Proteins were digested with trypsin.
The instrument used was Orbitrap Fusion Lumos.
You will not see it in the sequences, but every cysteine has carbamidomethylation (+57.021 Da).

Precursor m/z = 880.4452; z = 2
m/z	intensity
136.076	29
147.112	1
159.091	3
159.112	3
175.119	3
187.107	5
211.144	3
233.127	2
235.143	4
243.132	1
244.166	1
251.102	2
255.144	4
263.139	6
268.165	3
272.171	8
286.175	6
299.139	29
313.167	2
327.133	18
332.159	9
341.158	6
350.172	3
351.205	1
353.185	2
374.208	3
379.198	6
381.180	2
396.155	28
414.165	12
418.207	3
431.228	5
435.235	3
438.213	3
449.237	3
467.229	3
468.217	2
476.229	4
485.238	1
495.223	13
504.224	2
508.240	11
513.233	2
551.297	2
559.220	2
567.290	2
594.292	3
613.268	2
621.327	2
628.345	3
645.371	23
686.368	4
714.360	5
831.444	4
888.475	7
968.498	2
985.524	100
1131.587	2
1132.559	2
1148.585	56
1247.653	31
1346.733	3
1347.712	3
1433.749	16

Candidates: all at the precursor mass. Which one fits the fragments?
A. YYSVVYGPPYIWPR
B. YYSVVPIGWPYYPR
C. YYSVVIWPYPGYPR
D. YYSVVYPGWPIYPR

Result: D, YYSVVYPGWPIYPR. b and y ions matched to peaks: 11 for A, 10 for B, 10 for C and 14 for D.

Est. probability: 99%
Peaks accounted for:
136.076  Y immonium
159.091  W immonium
159.112  int(SV-CO)
175.119  y1
187.107  int(SV)
211.144  int(PI)
235.143  int(VY-CO)
251.102  int(YS)
255.144  y2-NH3
263.139  int(VY)
268.165  int(SVV-H2O)
272.171  y2
286.175  int(SVV)
299.139  a2
327.133  b2
332.159  int(YSV-H2O)
341.158  int(PGW)
350.172  int(YSV)
374.208  int(PIY)
396.155  b3-H2O
414.165  b3
418.207  y3-NH3
435.235  y3
438.213  int(PGWP)
449.237  int(YSVV)
485.238  a4
495.223  b4-H2O
504.224  int(YPGW)
513.233  b4
551.297  int(PGWPI)
594.292  b5-H2O
628.345  y5-NH3
645.371  y5
714.360  int(PGWPIY)
831.444  y6
888.475  y7
968.498  y8-NH3
985.524  y8
1148.585  y9
1247.653  y10
1346.733  y11
1433.749  y12